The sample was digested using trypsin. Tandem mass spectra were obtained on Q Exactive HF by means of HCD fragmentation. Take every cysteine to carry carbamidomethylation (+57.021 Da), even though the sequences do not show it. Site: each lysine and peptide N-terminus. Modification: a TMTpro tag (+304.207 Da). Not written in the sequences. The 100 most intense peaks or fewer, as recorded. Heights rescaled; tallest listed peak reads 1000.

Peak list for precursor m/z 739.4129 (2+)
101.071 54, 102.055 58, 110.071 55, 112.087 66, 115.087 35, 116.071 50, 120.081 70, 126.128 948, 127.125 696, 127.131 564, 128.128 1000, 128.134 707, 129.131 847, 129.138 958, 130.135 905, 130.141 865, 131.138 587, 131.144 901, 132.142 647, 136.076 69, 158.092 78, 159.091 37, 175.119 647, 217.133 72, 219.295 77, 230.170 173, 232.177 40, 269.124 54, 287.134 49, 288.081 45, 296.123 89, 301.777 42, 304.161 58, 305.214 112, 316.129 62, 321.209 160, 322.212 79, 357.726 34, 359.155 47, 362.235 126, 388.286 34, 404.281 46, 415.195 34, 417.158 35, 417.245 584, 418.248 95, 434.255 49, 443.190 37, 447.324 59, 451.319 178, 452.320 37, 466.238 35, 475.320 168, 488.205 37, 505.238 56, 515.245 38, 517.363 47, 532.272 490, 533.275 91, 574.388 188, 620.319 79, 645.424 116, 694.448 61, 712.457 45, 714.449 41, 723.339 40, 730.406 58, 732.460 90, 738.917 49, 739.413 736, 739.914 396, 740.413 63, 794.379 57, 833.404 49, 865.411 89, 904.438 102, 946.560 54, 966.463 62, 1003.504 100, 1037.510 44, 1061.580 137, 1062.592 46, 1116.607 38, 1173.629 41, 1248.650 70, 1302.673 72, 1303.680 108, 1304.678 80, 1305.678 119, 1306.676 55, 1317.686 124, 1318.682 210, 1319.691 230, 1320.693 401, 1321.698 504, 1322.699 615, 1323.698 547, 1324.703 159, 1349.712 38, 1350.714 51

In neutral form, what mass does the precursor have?
1476.811 Da, which is the difference m/z − 1.00728 multiplied by 2.

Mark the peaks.
175.119 y1, 304.161 y2, 417.245 y3, 532.272 y4, 833.404 y7, 904.438 y8, 1003.504 y9, 362.235 b1, 475.320 b2, 574.388 b3, 645.424 b4, 732.460 b5, 946.560 b7, 1061.580 b8, 158.092 y1-NH3, 287.134 y2-NH3, 515.245 y4-NH3, 714.449 b5-H2O, 447.324 a2, 730.406 p-H2O++, 739.413 p++, 417.158 int. SVDD, 102.055 imm E, 112.087 imm R-NH3, 305.214 whole tag, 126.128 reporter, 127.125 reporter, 127.131 reporter, 128.128 reporter, 128.134 reporter, 129.131 reporter, 129.138 reporter, 130.135 reporter, 130.141 reporter, 131.138 reporter, 131.144 reporter, 132.142 reporter, 418.248 y3 iso1, 533.275 y4 iso1, 739.914 p++ iso1, 740.413 p++ iso2, 1062.592 b8 iso1

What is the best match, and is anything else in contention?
{"GLVASVDDLER": "99%"}

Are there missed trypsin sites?
Zero.

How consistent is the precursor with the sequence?
Error in ppm: +0.3 (calculated m/z 739.4127).

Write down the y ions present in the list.
y1, y2, y3, y4, y7, y8 and y9.

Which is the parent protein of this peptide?
Plastid-lipid-associated protein 6, chloroplastic (PAP6, Q9LW57), residues 101 to 111; it is shared, with other genes numbering 2.